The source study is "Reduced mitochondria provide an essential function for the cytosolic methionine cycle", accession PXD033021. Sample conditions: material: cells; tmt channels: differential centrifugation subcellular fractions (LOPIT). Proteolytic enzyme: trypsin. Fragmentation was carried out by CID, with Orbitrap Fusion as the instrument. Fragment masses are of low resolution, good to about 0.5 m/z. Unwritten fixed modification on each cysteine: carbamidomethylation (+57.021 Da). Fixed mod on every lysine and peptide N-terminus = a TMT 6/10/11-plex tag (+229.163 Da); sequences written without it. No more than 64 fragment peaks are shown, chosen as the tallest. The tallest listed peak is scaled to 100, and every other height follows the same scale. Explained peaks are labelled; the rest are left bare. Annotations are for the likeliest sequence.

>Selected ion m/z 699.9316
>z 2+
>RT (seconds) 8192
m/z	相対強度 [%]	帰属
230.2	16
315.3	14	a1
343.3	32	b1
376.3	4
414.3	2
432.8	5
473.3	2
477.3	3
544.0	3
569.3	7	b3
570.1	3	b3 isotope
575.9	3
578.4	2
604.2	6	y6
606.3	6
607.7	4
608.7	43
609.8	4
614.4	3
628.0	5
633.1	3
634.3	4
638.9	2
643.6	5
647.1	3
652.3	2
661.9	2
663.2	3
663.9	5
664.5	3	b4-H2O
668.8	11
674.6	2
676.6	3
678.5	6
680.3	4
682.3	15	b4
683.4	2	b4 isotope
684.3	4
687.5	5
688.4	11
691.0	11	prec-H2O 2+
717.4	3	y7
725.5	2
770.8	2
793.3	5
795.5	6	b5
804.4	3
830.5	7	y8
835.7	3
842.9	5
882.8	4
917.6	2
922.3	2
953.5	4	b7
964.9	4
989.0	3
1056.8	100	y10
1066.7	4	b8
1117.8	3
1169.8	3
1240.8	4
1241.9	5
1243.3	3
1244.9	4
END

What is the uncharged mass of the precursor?
Applying (m/z − 1.00728) × 2 yields 1397.849 Da.

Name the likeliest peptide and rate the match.
LPELISALGTR (confidence 99%)

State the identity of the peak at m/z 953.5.
Identity of m/z 953.5: b7 - the first 7 residues (LPELISA), charge 1+.